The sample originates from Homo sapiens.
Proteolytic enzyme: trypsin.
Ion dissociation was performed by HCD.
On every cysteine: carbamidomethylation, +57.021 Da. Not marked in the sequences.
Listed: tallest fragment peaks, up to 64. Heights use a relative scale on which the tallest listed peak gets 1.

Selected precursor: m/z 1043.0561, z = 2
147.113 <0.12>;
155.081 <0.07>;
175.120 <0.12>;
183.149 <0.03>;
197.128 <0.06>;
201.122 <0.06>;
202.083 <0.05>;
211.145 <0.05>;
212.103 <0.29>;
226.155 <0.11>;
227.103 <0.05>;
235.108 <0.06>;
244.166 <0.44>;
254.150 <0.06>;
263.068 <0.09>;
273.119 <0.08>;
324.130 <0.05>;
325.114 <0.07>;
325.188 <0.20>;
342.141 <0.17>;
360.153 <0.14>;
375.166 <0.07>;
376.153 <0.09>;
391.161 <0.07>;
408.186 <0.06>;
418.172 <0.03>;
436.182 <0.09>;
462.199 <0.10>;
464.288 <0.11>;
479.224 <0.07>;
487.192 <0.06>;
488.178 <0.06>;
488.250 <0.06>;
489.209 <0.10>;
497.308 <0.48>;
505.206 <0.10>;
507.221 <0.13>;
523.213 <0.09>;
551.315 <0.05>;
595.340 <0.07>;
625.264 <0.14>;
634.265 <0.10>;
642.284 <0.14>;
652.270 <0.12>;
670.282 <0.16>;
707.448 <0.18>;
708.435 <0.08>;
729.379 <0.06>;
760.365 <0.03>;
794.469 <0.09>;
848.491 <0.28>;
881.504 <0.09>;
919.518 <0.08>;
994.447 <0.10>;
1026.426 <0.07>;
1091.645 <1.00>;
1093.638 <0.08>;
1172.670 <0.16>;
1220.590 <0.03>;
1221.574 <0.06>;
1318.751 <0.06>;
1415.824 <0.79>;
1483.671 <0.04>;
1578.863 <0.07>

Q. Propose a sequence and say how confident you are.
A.
- FSSGGAYPNIPLSSPLPGVPK | firm

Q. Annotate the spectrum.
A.
m/z 147.113: y1
m/z 155.081: internal PG
m/z 183.149: internal IP-CO
m/z 197.128: internal VP
m/z 201.122: internal LS
m/z 202.083: internal SGG
m/z 211.145: internal IP
m/z 212.103: internal PN
m/z 226.155: y2-H2O
m/z 235.108: b2
m/z 244.166: y2
m/z 254.150: internal PGV
m/z 273.119: internal SGGA
m/z 325.188: internal PNI
m/z 375.166: internal YPN
m/z 408.186: a5
m/z 418.172: b5-H2O
m/z 436.182: b5
m/z 464.288: internal PLPGV
m/z 479.224: a6
m/z 488.250: internal YPNI
m/z 489.209: b6-H2O
m/z 497.308: y5
m/z 507.221: b6
m/z 642.284: a7
m/z 652.270: b7-H2O
m/z 670.282: b7
m/z 707.448: y7
m/z 794.469: y8
m/z 881.504: y9
m/z 1091.645: y11
m/z 1415.824: y14

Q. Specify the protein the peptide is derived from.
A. Mitochondrial-processing peptidase subunit alpha (PMPCA, Q10713), residues 33 to 53.